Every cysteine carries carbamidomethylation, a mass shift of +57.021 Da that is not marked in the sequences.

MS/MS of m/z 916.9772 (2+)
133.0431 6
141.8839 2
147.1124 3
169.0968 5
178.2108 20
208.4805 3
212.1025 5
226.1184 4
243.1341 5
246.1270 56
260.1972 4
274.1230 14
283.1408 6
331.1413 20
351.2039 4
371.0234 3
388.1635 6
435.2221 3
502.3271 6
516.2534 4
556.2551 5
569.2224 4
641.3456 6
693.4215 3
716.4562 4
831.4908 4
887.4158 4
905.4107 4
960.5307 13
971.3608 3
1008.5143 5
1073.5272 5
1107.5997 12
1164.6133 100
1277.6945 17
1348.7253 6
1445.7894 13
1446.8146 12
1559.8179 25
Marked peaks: 147.11 = y1+, 260.20 = y2+, 502.33 = y4+, 716.46 = y6+, 831.49 = y7+, 960.53 = y8+, 1107.60 = y9+, 1164.61 = y10+, 1277.69 = y11+, 1348.73 = y12+, 1445.79 = y13+, 1559.82 = y15+, 274.12 = b2+, 331.14 = b3+, 388.16 = b4+, 556.26 = b6+, 133.04 = a1+, 246.13 = a2+, 169.10 = int(PA), 212.10 = int(GGP), 226.12 = int(GPA), 243.13 = int(LE), 283.14 = int(GGPA)
Best candidate: CLGGPALGFEDTLELIK
How sure: almost certain
PTMs: only the fixed ones
Chemical formula: C82H133N19O26S
Theoretical neutral mass: 1831.9390 Da
Explained intensity: 80%
Source protein: Esterase AGAP003155 (LOC113493412, A0A7E5VFW8)
Location: 94-110
Taxon: Trichoplusia ni
Order not shown by the fragments: C1-L2, T12-L13, E14-L15

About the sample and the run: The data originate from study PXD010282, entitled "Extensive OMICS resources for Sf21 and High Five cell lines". Organisms in this study: Spodoptera frugiperda and Trichoplusia ni. Sample conditions: strain: High Five; material: cells; extract: tryptic peptides, high pH reversed-phase prefractionated; method: MaxQuant Andromeda peak list, HCD FTMS. The digest was prepared with trypsin. The software merged each recognised isotope cluster into one peak at charge 1.